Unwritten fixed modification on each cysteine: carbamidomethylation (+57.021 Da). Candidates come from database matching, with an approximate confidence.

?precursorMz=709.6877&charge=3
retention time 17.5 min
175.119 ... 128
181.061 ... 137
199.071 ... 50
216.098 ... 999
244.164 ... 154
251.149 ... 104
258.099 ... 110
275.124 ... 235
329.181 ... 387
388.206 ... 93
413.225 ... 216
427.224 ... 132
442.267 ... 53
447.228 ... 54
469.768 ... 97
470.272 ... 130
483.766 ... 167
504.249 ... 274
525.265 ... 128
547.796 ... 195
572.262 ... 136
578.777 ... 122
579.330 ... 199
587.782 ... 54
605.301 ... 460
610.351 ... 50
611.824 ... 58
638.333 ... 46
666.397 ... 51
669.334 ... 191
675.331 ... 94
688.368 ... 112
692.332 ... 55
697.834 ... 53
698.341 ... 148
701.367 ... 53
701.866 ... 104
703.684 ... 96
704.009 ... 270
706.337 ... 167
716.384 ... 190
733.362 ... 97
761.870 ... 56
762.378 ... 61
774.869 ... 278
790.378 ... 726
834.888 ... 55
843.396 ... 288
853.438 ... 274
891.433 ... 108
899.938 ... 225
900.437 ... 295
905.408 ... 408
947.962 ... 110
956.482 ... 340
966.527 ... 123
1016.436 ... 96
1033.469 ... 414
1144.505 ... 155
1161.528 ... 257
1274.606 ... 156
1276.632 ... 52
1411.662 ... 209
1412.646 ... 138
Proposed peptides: {"SQILHHHLQQDGQTGSGQR": 0.99}
Modified residues: none
Molecular formula: C87H139N33O30
Calculated mass: 2126.0366 Da
Error: +2.2 ppm
Share of listed intensity explained: 83%
From protein: Ubiquitin-associated protein 2-like (UBAP2L, Q14157)
Location: 1044-1062
Species: Homo sapiens
Order not shown by the fragments: S1-Q2, S16-Q18
Assignments: y1 +R at 175.12, y4 +SGQ at 447.23, y5 +G at 504.25, y6 +T at 605.30, y7 +Q at 733.36, y8 +G at 790.38, y9 +D at 905.41, y10 +Q at 1033.47, y11 +Q at 1161.53, y12 +L at 1274.61, y13 +H at 1411.66, y13(2+) at 706.34, y14(2+) +H at 774.87, y15(2+) +H at 843.40, y16(2+) +L at 899.94, y17(2+) +I at 956.48, b2 +SQ at 216.10, b3 +I at 329.18, b4 +L at 442.27, b5 +H at 579.33, b6 +H at 716.38, b7 +H at 853.44, b7(2+) at 427.22, b8 +L at 966.53, b8(2+) at 483.77, b9(2+) +Q at 547.80, b10(2+) +Q at 611.82, b11(2+) +D at 669.33, b13(2+) +GQ at 761.87, y10-NH3 at 1016.44, y11-NH3 at 1144.51, y11-H2O(2+) at 572.26, y13-NH3(2+) at 697.83, y15-NH3(2+) at 834.89, y16-NH3(2+) at 891.43, y17-NH3(2+) at 947.96, b2-NH3 at 199.07, p-H2O(3+) at 703.68, p-NH3(3+) at 704.01, LH internal at 251.15, HH internal at 275.12, LHH internal at 388.21, LHHH internal at 525.27, b13(2+)+i at 762.38, y16(2+)+i at 900.44

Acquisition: Sample organism: Homo sapiens. Sample details: strain: LoVo. Dissociation method: HCD.